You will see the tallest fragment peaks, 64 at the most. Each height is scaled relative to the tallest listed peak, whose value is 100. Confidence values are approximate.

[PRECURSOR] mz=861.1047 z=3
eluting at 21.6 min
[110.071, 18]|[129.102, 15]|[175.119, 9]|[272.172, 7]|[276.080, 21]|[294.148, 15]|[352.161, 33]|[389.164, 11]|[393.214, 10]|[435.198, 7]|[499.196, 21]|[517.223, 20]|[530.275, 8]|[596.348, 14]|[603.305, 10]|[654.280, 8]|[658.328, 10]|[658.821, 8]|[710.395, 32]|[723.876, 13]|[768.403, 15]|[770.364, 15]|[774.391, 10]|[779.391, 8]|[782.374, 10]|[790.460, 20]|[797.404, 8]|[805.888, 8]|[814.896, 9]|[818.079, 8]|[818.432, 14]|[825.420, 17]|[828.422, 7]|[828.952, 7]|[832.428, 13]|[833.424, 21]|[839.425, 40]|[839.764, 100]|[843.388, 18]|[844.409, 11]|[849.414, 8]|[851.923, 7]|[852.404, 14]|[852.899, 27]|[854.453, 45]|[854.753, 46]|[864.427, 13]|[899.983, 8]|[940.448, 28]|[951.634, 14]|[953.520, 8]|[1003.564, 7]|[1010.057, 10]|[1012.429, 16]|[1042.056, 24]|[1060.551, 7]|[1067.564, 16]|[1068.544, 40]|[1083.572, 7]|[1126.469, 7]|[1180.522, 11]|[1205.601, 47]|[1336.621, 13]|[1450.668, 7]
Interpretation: DVHM(ox)PKHPELADKNVPNLHVM(ox)K (prob. 90%)
PTMs: oxidation on M4 and oxidation on M21
Molecular formula: C112H181N33O33S2
Calculated monoisotopic mass: 2580.2941 Da
Precursor error: -0.7 ppm
Matched intensity: 32%
Bond coverage: 8 of 21
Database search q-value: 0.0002
Measured neutral mass: 2580.292 Da
Marked peaks:
[110.071, 18] imm. H|[129.102, 15] y1-H2O|[175.119, 9] none|[272.172, 7] none|[276.080, 21] none|[294.148, 15] y2|[352.161, 33] b3|[389.164, 11] none|[393.214, 10] y3|[435.198, 7] b4-CH4SO|[499.196, 21] b4|[517.223, 20] none|[530.275, 8] y4|[596.348, 14] none|[603.305, 10] none|[654.280, 8] none|[658.328, 10] none|[658.821, 8] none|[710.395, 32] none|[723.876, 13] none|[768.403, 15] none|[770.364, 15] none|[774.391, 10] none|[779.391, 8] none|[782.374, 10] none|[790.460, 20] y7-CH4SO|[797.404, 8] b7-CH4SO|[805.888, 8] b14-H2O^2|[814.896, 9] b14^2|[818.079, 8] none|[818.432, 14] none|[825.420, 17] none|[828.422, 7] none|[828.952, 7] none|[832.428, 13] none|[833.424, 21] none|[839.425, 40] none|[839.764, 100] none|[843.388, 18] b7-H2O|[844.409, 11] none|[849.414, 8] none|[851.923, 7] none|[852.404, 14] none|[852.899, 27] none|[854.453, 45] y7|[854.753, 46] none|[864.427, 13] b15^2|[899.983, 8] none|[940.448, 28] b8-H2O|[951.634, 14] none|[953.520, 8] y8|[1003.564, 7] y9-CH4SO|[1010.057, 10] y18-CH4SO^2|[1012.429, 16] none|[1042.056, 24] y18^2|[1060.551, 7] none|[1067.564, 16] y9|[1068.544, 40] none|[1083.572, 7] none|[1126.469, 7] none|[1180.522, 11] none|[1205.601, 47] none|[1336.621, 13] none|[1450.668, 7] none

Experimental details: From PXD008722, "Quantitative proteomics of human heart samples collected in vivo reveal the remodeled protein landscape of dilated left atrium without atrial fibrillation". The sample is from Homo sapiens. Protease used: trypsin. The instrument was Q Exactive, and the fragmentation method was HCD.